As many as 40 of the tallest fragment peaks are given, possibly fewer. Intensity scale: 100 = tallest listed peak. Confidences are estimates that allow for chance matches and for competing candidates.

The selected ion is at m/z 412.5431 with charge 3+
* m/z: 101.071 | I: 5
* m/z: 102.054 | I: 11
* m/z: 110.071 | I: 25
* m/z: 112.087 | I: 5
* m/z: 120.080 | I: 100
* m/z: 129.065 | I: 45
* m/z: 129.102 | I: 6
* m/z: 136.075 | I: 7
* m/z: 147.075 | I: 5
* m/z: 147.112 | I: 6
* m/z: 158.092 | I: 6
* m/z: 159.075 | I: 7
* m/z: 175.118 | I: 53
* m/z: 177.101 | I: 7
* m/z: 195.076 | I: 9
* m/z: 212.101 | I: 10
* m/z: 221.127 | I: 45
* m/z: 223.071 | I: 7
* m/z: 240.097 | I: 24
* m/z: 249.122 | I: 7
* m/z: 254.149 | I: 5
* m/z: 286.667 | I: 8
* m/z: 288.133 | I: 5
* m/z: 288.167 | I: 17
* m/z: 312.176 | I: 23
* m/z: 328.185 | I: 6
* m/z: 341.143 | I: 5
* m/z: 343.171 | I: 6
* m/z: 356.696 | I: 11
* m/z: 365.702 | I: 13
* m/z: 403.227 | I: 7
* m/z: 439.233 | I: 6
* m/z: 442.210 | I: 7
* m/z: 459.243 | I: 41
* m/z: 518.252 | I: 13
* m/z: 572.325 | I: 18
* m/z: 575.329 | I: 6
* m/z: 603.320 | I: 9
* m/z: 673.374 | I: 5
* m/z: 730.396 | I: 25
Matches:
1. EQTFGTLFHR, probability 99%
Modifications: none
Share of listed intensity explained: 71%
Protein: 1,3-beta-glucan synthase (DASC09_014040, A0AAV5QI67)
Protein positions: 1184-1193
Measured neutral mass: 1234.607 Da
Order taken from the database: E1-T3
Assignments: [(175.118, "y1"), (312.176, "y2"), (459.243, "y3"), (572.325, "y4"), (286.667, "y4++"), (673.374, "y5"), (730.396, "y6"), (365.702, "y6++"), (439.233, "y7++"), (158.092, "y1-NH3"), (328.185, "y5-H2O++"), (356.696, "y6-H2O++"), (240.097, "b2-H2O"), (341.143, "b3-H2O"), (102.054, "a1"), (159.075, "int. GT"), (221.127, "int. TF-CO"), (249.122, "int. TF"), (101.071, "immonium Q"), (110.071, "immonium H"), (112.087, "immonium R-NH3"), (120.080, "immonium F")]
Looks chimeric with: ADRLFIDVER (3+), giving b3 343.171, y3 403.227, y4 518.252, b5 603.320

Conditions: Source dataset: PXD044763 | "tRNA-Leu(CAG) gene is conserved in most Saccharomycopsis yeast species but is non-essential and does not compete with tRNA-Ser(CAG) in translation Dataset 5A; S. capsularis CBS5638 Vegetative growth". Sample organism: Saccharomycopsis capsularis. Experimental condition: strain: CBS5638; material: cells; time: 3 days (vegetative growth); medium: YPD agar. Proteolysis was carried out with trypsin. Setup: Q Exactive, HCD.